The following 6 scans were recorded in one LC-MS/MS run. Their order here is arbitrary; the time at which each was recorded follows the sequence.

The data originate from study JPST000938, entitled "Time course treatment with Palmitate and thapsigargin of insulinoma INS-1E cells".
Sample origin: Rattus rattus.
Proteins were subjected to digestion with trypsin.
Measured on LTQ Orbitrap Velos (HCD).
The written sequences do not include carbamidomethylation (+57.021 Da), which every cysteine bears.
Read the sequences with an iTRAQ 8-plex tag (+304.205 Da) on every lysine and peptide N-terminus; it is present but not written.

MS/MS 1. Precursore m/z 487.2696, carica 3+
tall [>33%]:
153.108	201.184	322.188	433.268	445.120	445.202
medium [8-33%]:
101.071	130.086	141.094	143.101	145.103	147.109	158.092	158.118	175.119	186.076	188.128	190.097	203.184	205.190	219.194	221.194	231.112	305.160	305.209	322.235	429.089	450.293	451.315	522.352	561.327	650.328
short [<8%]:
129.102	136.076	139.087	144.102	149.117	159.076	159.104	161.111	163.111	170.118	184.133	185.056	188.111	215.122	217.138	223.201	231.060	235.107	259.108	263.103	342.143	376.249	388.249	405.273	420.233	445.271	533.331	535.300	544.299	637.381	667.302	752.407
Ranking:
- QQFDDAK 99%
Explained peaks:
  101.071 immonium Q
  305.209 intact tag
  405.273 a1
  433.268 b1
  451.315 y1
  522.352 y2
  533.331 a2
  544.299 b2-NH3
  561.327 b2
  637.381 y3
  752.407 y4
Eluted at 18.4 min

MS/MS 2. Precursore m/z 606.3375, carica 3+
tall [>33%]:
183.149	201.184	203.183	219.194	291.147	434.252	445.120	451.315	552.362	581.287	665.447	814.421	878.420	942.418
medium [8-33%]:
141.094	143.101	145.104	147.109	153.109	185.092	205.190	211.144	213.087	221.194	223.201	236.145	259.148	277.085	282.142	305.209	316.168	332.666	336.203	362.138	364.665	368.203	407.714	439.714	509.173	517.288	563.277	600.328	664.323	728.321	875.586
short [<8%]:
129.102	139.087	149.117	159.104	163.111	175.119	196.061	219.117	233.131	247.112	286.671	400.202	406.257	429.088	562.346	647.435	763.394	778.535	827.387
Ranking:
- EM(+15.99)M(+15.99)VDPLLTK 99%
Explained peaks:
  305.209 intact tag
  362.138 int M(+15.99)VD
  406.257 a1
  434.252 b1
  451.315 y1
  509.173 int M(+15.99)M(+15.99)VD
  517.288 b2-CH4SO
  552.362 y2
  563.277 b2-H2O
  581.287 b2
  600.328 parent-H2O+++
  647.435 y3-H2O
  664.323 b3-CH4SO
  665.447 y3
  728.321 b3
  763.394 b4-CH4SO
  778.535 y4
  827.387 b4
  875.586 y5
  878.420 b5-CH4SO
  942.418 b5
Eluted at 54.9 min

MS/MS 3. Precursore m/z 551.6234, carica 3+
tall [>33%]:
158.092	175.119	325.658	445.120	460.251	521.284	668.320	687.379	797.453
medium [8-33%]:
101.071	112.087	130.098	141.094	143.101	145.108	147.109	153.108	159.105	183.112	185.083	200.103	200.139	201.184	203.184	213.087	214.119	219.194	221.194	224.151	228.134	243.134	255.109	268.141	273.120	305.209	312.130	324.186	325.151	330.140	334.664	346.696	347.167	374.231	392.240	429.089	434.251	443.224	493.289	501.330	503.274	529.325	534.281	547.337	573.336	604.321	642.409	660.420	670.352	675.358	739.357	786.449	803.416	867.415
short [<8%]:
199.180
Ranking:
- SEM(+15.99)AQVNLLGDR 99%
Explained peaks:
  101.071 immonium Q
  112.087 immonium R-NH3
  158.092 y1-NH3
  175.119 y1
  200.103 int AQ
  200.139 int QV-CO
  214.119 int VN
  228.134 int QV
  273.120 y2-NH3
  305.209 intact tag
  330.140 y3-NH3
  347.167 y3
  392.240 b1
  443.224 y4-NH3
  460.251 y4
  503.274 b2-H2O
  521.284 b2
  573.336 y5
  604.321 b3-CH4SO
  668.320 b3
  670.352 y6-NH3
  675.358 b4-CH4SO
  687.379 y6
  739.357 b4
  786.449 y7
  803.416 b5-CH4SO
  867.415 b5
Eluted at 50.2 min

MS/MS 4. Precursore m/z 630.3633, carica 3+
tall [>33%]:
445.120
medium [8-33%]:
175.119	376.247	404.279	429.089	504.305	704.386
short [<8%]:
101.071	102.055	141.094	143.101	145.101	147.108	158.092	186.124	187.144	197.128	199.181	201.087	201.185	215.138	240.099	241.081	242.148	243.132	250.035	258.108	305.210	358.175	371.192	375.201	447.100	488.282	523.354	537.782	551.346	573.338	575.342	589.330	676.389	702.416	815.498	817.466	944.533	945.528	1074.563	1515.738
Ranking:
- AQAELQELLTIAER 90%
Explained peaks:
  101.071 immonium Q
  102.055 immonium E
  158.092 y1-NH3
  175.119 y1
  305.210 intact tag
  358.175 y3-NH3
  371.192 int ELQ
  375.201 y3
  376.247 b1
  488.282 y4
  504.305 b2
  575.342 b3
  589.330 y5
  676.389 a4
  702.416 y6
  704.386 b4
  815.498 y7
  817.466 b5
  944.533 y8
  945.528 b6
  1074.563 b7
Eluted at 87.3 min

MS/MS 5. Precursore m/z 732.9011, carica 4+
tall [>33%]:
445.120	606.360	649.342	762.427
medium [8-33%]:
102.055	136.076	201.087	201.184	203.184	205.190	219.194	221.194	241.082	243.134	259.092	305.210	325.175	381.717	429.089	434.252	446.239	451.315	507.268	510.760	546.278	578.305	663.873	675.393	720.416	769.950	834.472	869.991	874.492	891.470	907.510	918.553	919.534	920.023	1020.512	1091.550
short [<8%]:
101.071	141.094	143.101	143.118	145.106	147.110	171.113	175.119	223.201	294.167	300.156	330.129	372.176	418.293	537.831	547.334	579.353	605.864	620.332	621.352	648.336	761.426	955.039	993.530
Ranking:
- SDAALEEAVAEVLDHRPIEQK 99%
Explained peaks:
  101.071 immonium Q
  102.055 immonium E
  143.118 int AV-CO
  171.113 int AV
  201.087 int EA
  241.082 int EE-H2O
  243.134 int LE
  259.092 int EE
  294.167 int HR
  300.156 int EAV
  305.210 intact tag
  330.129 int EEA
  372.176 int LEE
  451.315 y1
  507.268 b2
  537.831 y6++
  578.305 b3
  606.360 y7++
  621.352 a4
  649.342 b4
  663.873 y8++
  720.416 y9++
  762.427 b5
  769.950 y10++
  834.472 y11++
  869.991 y12++
  891.470 b6
  918.553 y5
  955.039 y14++
  1020.512 b7
  1091.550 b8
Eluted at 79.2 min

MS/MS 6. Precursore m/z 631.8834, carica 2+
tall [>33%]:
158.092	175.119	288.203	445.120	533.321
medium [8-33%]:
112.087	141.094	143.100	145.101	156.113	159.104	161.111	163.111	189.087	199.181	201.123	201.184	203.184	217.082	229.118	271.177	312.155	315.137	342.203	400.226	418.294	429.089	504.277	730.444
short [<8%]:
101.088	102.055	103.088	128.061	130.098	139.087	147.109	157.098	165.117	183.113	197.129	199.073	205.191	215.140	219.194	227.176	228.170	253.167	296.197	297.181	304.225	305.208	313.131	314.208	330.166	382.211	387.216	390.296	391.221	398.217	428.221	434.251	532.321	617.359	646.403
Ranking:
- LDLISELR 99%
Explained peaks:
  102.055 immonium E
  112.087 immonium R-NH3
  158.092 y1-NH3
  175.119 y1
  271.177 y2-NH3
  288.203 y2
  296.197 int LIS-H2O
  305.208 intact tag
  312.155 int ISE-H2O
  314.208 int LIS
  330.166 int ISE
  342.203 int DLI
  390.296 a1
  400.226 y3-NH3
  418.294 b1
  504.277 y4
  533.321 b2
  617.359 y5
  646.403 b3
  730.444 y6
Eluted at 78.7 min